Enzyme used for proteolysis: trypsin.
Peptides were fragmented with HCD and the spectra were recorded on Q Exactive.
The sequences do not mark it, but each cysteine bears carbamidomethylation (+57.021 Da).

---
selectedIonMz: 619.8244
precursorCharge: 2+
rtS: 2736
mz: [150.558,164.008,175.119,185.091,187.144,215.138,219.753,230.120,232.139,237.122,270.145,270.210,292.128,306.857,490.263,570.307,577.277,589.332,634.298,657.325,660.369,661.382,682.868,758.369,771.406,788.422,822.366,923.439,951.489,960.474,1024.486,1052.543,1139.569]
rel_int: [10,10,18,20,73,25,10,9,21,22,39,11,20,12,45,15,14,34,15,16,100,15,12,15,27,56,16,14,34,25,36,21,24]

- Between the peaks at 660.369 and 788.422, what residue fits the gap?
  Delta = 128.053; match: glutamine (Q) (residue mass 128.059).

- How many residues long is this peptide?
  Peptide length = 13 residues.

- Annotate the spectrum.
  y6-NH3++ at 237.12, b3-H2O at 270.15, internal YQ at 292.13, y6 at 490.26, y7 at 589.33, y8 at 660.37, y9-NH3 at 771.41, y9 at 788.42, y10 at 951.49, y11 at 1052.54, y12 at 1139.57

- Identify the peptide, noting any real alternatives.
  VSTYQAVSGAGAK 0.99

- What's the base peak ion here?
  Peak at m/z 660.369, assigned y8: the last 8 residues (AVSGAGAK), charge 1+.

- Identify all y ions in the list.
  y6, y7, y8, y9, y10, y11 and y12.